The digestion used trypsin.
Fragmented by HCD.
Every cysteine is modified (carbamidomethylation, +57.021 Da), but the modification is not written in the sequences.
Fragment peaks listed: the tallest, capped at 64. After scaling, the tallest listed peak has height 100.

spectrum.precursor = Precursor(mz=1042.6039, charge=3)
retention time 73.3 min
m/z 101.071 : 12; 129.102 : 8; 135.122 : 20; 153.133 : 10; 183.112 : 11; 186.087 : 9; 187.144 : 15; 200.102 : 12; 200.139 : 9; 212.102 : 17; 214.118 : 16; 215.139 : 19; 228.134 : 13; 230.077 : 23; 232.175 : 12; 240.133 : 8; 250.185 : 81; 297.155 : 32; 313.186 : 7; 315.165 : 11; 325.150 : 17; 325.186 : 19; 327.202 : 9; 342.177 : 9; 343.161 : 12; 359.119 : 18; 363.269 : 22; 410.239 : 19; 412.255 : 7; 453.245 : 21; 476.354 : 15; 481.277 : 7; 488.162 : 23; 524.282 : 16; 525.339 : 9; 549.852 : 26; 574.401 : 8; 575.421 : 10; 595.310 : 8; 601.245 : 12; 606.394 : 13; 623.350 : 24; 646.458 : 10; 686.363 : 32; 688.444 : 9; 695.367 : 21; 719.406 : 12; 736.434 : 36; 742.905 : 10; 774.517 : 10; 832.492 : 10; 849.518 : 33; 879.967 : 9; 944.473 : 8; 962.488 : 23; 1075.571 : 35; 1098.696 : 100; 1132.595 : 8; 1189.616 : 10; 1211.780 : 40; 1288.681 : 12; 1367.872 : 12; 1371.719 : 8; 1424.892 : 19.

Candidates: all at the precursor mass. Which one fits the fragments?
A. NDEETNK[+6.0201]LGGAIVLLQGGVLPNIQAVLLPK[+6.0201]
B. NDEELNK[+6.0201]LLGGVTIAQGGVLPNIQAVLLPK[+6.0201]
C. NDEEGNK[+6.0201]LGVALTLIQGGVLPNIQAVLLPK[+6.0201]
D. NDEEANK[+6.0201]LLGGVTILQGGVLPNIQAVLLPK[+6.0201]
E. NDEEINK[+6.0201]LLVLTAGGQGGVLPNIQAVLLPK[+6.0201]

B. Matched b and y ions by option: 17 for A, 25 for B, 17 for C, 17 for D and 20 for E.

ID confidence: 99%
Annotation: 101.071: imm. Q | 135.122: y1-H2O | 153.133: y1 | 186.087: internal-QG | 187.144: internal-TI-CO | 200.102: internal-AQ | 200.139: internal-LN-CO | 212.102: internal-PN | 214.118: internal-GGV | 215.139: internal-TI | 228.134: internal-LN | 230.077: b2 | 232.175: y2-H2O | 250.185: y2 | 313.186: internal-IAQ | 315.165: internal-GGVT | 325.186: internal-LPN | 327.202: internal-LGGV | 342.177: internal-QGGV | 359.119: b3 | 363.269: y3 | 412.255: internal-IQAV | 453.245: internal-PNIQ | 476.354: y4 | 488.162: b4 | 524.282: internal-PNIQA | 549.852: y10++ | 575.421: y5 | 595.310: b11++ | 601.245: b5 | 606.394: y11++ | 623.350: internal-PNIQAV | 646.458: y6 | 686.363: b13-H2O++ | 695.367: b13++ | 742.905: b14-H2O++ | 774.517: y7 | 879.967: b17++ | 944.473: b8-H2O | 962.488: b8 | 1075.571: b9 | 1098.696: y10 | 1132.595: b10 | 1189.616: b11 | 1211.780: y11 | 1288.681: b12 | 1367.872: y13 | 1371.719: b13-H2O | 1424.892: y14